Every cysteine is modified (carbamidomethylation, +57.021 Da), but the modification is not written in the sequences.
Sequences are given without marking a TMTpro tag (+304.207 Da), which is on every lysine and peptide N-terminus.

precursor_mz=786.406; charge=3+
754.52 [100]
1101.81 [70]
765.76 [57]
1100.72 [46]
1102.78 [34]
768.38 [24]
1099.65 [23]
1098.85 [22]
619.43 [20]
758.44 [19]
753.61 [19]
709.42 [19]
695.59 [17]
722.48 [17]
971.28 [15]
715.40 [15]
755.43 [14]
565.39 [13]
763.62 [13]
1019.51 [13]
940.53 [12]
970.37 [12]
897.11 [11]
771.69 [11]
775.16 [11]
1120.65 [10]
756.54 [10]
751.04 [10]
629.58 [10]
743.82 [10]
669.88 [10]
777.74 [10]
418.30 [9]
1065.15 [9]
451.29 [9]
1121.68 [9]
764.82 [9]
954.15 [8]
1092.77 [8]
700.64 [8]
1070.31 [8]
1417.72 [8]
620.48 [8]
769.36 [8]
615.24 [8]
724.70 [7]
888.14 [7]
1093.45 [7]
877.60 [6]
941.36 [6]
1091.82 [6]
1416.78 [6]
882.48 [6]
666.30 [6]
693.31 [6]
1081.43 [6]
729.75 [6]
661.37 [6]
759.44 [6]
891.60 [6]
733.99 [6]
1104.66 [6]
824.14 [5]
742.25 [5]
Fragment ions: {"451.29": "y1", "565.39": "y2", "693.31": "y3", "940.53": "y5", "1100.72": "y6", "619.43": "y7(2+)", "669.88": "y8(2+)", "733.99": "y9(2+)", "877.60": "y12(2+)", "970.37": "y13(2+)", "418.30": "b1", "891.60": "b5", "1019.51": "b6", "1120.65": "b7", "629.58": "b8(2+)", "1417.72": "b9", "709.42": "b9(2+)", "897.11": "b12(2+)", "954.15": "b13(2+)", "700.64": "b9-H2O(2+)", "824.14": "b11-H2O(2+)", "888.14": "b12-H2O(2+)", "941.36": "y5 M+1", "1121.68": "b7 M+1"}
Best match: LWSSLQTHCCSQNK [near certain, 99%]
Mods: only the fixed ones
Monoisotopic mass: 2356.1913 Da
Source protein: Lysosomal protective protein (CTSA, P10619)
Species: Homo sapiens
Neutral mass: 2356.196 Da

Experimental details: The analysed material came from Homo sapiens. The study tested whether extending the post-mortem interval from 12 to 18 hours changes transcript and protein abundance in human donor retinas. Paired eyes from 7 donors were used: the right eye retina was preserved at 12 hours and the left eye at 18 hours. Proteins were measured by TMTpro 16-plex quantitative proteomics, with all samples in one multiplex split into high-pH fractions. Experimental condition: material: retina (macular punch inferior to fovea); mixed in multiplex: post-mortem interval 12 h and 18 h, 7 donors; fraction: high pH fraction 34% acetonitrile. Protease: trypsin. Recorded with CID fragmentation (instrument: Orbitrap Eclipse). MS2 resolution: low (0.5 m/z tolerance).